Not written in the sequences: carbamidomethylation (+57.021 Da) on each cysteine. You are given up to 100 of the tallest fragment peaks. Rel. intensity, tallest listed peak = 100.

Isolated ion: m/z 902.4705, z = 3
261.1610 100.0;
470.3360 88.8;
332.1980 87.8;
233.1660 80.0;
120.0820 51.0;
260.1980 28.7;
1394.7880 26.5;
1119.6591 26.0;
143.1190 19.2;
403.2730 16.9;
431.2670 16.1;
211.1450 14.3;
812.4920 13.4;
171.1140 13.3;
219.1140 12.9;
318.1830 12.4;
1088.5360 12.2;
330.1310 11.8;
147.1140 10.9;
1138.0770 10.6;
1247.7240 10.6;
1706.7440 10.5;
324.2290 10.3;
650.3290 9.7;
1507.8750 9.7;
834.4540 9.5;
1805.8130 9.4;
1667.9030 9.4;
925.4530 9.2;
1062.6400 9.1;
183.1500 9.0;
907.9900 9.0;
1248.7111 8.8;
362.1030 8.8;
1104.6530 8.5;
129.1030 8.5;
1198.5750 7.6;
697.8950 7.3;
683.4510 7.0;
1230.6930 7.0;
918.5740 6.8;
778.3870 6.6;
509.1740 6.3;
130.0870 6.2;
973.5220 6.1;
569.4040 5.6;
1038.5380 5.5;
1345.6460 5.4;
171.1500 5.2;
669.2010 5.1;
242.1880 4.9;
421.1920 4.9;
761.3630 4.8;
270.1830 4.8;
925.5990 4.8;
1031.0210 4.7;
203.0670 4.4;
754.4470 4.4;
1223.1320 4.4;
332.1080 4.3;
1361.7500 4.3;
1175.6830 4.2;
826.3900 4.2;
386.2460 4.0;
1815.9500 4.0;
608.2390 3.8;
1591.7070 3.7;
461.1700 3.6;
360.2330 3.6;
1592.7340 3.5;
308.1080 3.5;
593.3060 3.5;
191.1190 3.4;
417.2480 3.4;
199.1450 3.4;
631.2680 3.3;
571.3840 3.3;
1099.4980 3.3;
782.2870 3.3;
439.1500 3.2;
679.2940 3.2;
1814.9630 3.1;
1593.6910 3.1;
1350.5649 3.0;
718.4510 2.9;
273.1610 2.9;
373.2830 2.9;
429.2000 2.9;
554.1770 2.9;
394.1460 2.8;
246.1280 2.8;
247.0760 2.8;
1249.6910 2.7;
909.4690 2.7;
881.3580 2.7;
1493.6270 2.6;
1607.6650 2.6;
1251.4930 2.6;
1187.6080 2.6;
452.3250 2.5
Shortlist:
1. LFAVVDDMFCIFQGHIENVPILK	99%
Mods: only the fixed ones
Theoretical neutral mass: 2704.3757 Da
Precursor error: +5.2 ppm
Explained intensity: 81%
Bond coverage: 20 of 22
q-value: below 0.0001
Neutral mass: 2704.390 Da
Order not fixed by the main ion series: L1-F2, H15-I16
Assigned peaks: 261.16 b2; 470.34 y4; 332.20 b3; 233.17 a2; 120.08 imm(F); 260.20 y2; 1394.79 y12; 1119.66 y10; 143.12 int AV-CO; 403.27 a4; 431.27 b4; 211.15 int PI; 812.49 y7; 171.11 int AV; 219.11 int FA; 318.18 int FAV; 1088.54 y18++; 330.13 int VDD; 147.11 y1; 1138.08 y19++; 1247.72 y11; 324.23 int PIL; 1507.88 y13; 834.45 y14++; 1667.90 y14; 1062.64 y9; 183.15 int PI-CO; 907.99 y15++; 362.10 int DDM; 129.10 y1-H2O; 697.90 y12++; 683.45 y6; 1230.69 y11-NH3; 509.17 int DDMF; 130.09 y1-NH3; 973.52 y16++; 569.40 y5; 171.15 int VV-CO; 242.19 y2-H2O; 421.19 int FCI; 270.18 int AVV; 1031.02 y17++; 754.45 y13++; 1223.13 y21++; 461.17 int VDDM; 308.11 int FC; 191.12 int FA-CO; 199.15 int VV; 439.15 int MFC; 1814.96 y15; 373.28 y3; 429.20 int VVDD; 554.18 int DMFC; 394.15 int DMF; 247.08 int DM; 1187.61 y20++; 452.33 y4-H2O

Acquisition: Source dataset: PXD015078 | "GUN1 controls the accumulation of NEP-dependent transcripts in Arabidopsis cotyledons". Taxonomy: Arabidopsis thaliana. Protein cleavage by trypsin. These spectra were measured on Q Exactive.